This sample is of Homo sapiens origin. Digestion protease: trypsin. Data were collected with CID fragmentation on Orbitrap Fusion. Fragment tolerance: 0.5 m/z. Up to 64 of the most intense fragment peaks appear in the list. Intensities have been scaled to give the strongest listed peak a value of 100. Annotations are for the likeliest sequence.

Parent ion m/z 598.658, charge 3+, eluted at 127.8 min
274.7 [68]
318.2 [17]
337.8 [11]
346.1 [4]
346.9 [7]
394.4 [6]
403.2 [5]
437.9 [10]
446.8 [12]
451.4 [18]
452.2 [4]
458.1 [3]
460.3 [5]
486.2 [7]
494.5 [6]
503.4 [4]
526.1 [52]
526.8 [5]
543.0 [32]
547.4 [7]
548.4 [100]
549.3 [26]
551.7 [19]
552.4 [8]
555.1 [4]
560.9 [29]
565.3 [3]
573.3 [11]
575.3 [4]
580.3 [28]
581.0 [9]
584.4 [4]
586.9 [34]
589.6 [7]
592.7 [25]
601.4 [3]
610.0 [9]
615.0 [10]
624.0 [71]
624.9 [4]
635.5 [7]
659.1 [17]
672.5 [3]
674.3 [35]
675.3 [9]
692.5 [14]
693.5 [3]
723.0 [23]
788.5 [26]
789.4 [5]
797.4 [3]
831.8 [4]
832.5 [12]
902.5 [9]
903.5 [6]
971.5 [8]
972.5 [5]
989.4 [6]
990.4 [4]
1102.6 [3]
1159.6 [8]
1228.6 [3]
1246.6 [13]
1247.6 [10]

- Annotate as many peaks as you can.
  [(451.4, "y1"), (548.4, "y2"), (274.7, "y2²⁺"), (635.5, "y3"), (318.2, "y3²⁺"), (692.5, "y4"), (346.9, "y4²⁺"), (446.8, "y6²⁺"), (503.4, "y7²⁺"), (560.9, "y8²⁺"), (797.4, "y12²⁺"), (460.3, "b4"), (575.3, "b5"), (674.3, "b6"), (902.5, "b8"), (989.4, "b9"), (1102.6, "b10"), (551.7, "b10²⁺"), (1159.6, "b11"), (580.3, "b11²⁺"), (1246.6, "b12"), (624.0, "b12²⁺"), (672.5, "b13²⁺"), (601.4, "y9-H2O²⁺"), (659.1, "y10-H2O²⁺"), (723.0, "y11-H2O²⁺"), (971.5, "b9-H2O"), (543.0, "b10-H2O²⁺"), (1228.6, "b12-H2O"), (615.0, "b12-H2O²⁺"), (337.8, "b6²⁺ or y4-H2O²⁺"), (788.5, "y5-NH3 or y12-H2O²⁺"), (592.7, "prec-H2O³⁺"), (452.2, "y1 iso1"), (549.3, "y2 iso1"), (675.3, "b6 iso1"), (693.5, "y4 iso1"), (903.5, "b8 iso1"), (990.4, "b9 iso1"), (1247.6, "b12 iso1")]

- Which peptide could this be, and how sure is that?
  ISMQDVDLSLGSPK[TMTpro] (very high)